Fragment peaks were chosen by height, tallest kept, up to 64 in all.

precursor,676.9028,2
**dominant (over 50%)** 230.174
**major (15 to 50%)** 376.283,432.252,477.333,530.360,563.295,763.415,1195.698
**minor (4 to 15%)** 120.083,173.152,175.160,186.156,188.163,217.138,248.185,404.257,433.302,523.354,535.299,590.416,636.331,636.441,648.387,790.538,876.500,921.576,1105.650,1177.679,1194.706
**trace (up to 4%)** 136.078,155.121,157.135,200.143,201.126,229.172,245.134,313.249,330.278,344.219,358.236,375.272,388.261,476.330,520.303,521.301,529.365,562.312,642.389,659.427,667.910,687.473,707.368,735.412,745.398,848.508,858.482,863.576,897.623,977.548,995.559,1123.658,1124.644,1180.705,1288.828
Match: [+229.1629]-W[+15.9949]MLSLTK[+229.1629] [highly likely, 85%]; alternatively [+229.1629]-WM[+15.9949]LSLTK[+229.1629] [less likely, 10%]
Formula: C57[13C]8H107N11[15N]2O15S | Precursor error: -2.1 ppm | Explained intensity: 58% | Backbone bonds with an ion: 5 of 6 | Measured neutral mass: 1351.791 Da | Residues the ladder does not order: L3-S4
Matched peaks (top candidate):
230.174 → tag ion
376.283 → y1
404.257 → a1
432.252 → b1
477.333 → y2
535.299 → a2
563.295 → b2
590.416 → y3
648.387 → a3
667.910 → p-H2O(2+)
745.398 → b4-H2O
763.415 → b4
790.538 → y5
848.508 → a5
858.482 → b5-H2O
876.500 → b5
921.576 → y6
977.548 → b6

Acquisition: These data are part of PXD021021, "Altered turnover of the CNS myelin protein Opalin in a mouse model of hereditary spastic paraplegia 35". The sample under study is from Mus musculus. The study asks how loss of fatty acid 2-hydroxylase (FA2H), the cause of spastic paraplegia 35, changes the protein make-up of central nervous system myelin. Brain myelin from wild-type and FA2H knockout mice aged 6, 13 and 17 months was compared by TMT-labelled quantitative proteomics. Protease used: trypsin. Instrument for these spectra: LTQ Orbitrap Velos. Fragment peaks have been charge-reduced to 1+ wherever their charge could be determined.